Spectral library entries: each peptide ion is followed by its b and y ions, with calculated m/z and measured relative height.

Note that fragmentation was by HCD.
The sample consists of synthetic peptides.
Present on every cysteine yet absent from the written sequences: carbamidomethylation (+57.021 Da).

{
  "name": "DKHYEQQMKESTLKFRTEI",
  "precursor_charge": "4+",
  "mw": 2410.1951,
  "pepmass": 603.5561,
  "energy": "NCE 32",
  "mz": [132.102,244.129,337.151,381.188,397.232,401.180,453.774,465.209,494.938,518.293,544.251,547.814,580.310,582.954,612.335,623.324,659.298,665.362,673.294,676.383,677.679,717.693,723.365,741.903,753.338,760.707,793.457,801.353,805.932,809.880,869.961,906.541,934.483,1016.014,1060.452,1094.620],
  "rel": [0.226,0.355,0.032,0.129,0.226,0.065,0.065,0.097,0.032,0.129,0.097,0.129,0.065,0.032,0.194,0.097,0.065,0.968,0.065,0.290,0.419,0.161,1.000,0.226,0.097,0.065,0.452,0.097,0.065,0.065,0.065,0.065,0.065,0.065,0.032,0.065],
  "ion": ["y1","b2","b5++","b3","y6++","b6++","y7++","b7++","y12+++","y4","b4","y9++","y14+++","b14+++","y10++","y15+++","b10++","y5","b5","y11++","y16+++","b17+++","y17+++","y12++","b12++","b18+++","y6","b6","y13++","b13++","y14++","y7","y15++","y16++","b8","y9"]
}

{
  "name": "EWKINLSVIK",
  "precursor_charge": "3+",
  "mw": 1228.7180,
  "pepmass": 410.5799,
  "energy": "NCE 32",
  "mz": [147.113,180.136,223.652,260.197,280.194,359.265,446.297,457.805,550.845,557.308,559.381,671.351,673.424,786.508,914.603],
  "rel": [0.990,0.050,0.020,1.000,0.030,0.390,0.960,0.090,0.010,0.020,0.200,0.020,0.120,0.100,0.010],
  "ion": ["y1","y3++","y4++","y2","y5++","y3","y4","y8++","y9++","b4","y5","b5","y6","y7","y8"]
}

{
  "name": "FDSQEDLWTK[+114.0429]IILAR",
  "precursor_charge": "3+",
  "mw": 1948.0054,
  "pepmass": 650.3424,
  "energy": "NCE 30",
  "mz": [175.119,246.156,263.103,350.135,359.240,414.277,464.801,472.324,478.193,557.840,585.408,607.236,614.382,671.896,682.810,722.263,736.417,800.446,827.546,843.962,901.476,928.594,1021.426,1114.673,1122.474,1227.757,1342.784,1471.827],
  "rel": [0.180,0.330,0.620,0.090,0.680,0.230,0.480,1.000,0.030,0.340,0.960,0.060,0.100,0.100,0.080,0.150,0.160,0.080,0.490,0.670,0.450,0.850,0.100,0.500,0.030,0.080,0.120,0.040],
  "ion": ["y1","y2","b2","b3","y3","y6++","y7++","y4","b4","y8++","y5","b5","y9++","y10++","b10++","b6","y11++","y12++","y6","y13++","y14++","y7","b8","y8","b9","y9","y10","y11"]
}

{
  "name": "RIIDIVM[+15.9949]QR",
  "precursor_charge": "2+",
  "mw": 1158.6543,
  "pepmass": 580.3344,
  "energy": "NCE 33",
  "mz": [175.119,303.178,383.277,429.249,498.303,611.388,662.365,710.456,777.392,857.491,890.476,985.550,1003.560],
  "rel": [0.430,0.090,0.070,0.040,1.000,0.260,0.420,0.460,0.060,0.130,0.130,0.050,0.120],
  "ion": ["y1","y2","b3","b7++","b4","b5","y5","b6","y6","b7","y7","b8","y8"]
}